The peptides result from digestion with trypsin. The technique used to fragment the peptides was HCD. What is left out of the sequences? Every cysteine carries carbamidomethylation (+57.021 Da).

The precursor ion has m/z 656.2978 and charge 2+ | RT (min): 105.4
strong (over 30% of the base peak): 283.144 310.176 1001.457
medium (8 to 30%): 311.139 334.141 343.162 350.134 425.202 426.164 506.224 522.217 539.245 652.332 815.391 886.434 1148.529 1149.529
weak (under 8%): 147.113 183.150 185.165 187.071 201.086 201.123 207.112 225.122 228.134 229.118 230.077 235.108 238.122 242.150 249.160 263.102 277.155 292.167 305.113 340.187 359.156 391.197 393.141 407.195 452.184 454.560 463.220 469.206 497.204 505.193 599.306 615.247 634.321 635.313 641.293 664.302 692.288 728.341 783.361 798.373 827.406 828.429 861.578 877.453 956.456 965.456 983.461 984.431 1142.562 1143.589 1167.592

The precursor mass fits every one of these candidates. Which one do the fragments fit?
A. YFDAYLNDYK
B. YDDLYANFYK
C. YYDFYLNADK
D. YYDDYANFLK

A fits best.

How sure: confident, 99%
Marked peaks: 283.14 a2, 1001.46 y8, 310.18 y2, 652.33 y5, 539.25 y4, 815.39 y6, 350.13 internal DAY, 426.16 b3, 886.43 y7, 425.20 y3, 311.14 b2, 1149.53 y9 isotope, 343.16 internal LND, 1148.53 y9, 506.22 internal YLND, 334.14 internal FDA, 522.22 y4-NH3, 147.11 y1, 463.22 internal DAYL, 263.10 internal FD, 984.43 y8-NH3, 393.14 internal NDY, 277.16 internal YL, 235.11 internal AY, 230.08 internal ND, 249.16 internal YL-CO, 798.37 y6-NH3, 497.20 b4, 391.20 internal YLN, 187.07 internal DA, 407.20 y3-H2O, 292.17 y2-H2O, 228.13 internal LN, 469.21 a4, 207.11 internal AY-CO, 634.32 y5-H2O